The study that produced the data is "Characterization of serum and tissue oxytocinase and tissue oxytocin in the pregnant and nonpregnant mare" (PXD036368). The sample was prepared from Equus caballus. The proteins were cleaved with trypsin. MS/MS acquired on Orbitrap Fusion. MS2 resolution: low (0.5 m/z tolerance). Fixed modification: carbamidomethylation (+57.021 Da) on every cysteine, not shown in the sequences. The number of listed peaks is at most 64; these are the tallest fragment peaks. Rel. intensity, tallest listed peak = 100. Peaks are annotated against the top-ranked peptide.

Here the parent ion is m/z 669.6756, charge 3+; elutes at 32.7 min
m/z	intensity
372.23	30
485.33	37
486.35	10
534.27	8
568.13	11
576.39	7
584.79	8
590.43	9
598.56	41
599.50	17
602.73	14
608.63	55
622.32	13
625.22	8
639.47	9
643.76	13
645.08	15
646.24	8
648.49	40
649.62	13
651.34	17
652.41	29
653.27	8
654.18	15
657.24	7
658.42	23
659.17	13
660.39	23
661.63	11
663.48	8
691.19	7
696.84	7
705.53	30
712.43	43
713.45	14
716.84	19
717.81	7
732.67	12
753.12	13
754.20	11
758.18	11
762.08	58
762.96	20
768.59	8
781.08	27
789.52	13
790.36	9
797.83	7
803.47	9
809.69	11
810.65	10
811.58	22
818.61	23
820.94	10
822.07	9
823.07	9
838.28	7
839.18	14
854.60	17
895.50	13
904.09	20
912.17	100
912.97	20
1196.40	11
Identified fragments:
372.23 → y(4)+
485.33 → y(5)+
598.56 → y(6)+
712.43 → y(7)+
811.58 → y(8)+
781.08 → y(14)++
854.60 → y(15)++
912.17 → y(16)++
608.63 → y(16)+++
691.19 → b(6)+
838.28 → b(7)+
534.27 → b(9)++
648.49 → b(11)++
705.53 → b(12)++
762.08 → b(13)++
818.61 → b(14)++
895.50 → b(16)++
639.47 → b(11)-H2O++
486.35 → y(5)+ isotope
599.50 → y(6)+ isotope
713.45 → y(7)+ isotope
Top hit: ALDM[Oxidation]EDFKTEVNILPGAK (prob. 99%)
Modifications: oxidation on M4 | Elemental formula: C88H143N21O30S | Precursor mass error: +1.0 ppm | Intensity explained: 53% | Bonds covered: 12 of 17 | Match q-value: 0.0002 | Protein: Inter-alpha-trypsin inhibitor heavy chain 2 (ITIH2, F7DAF6) | Residues: 159-176 | Species: Equus caballus | Precursor neutral mass: 2006.005 Da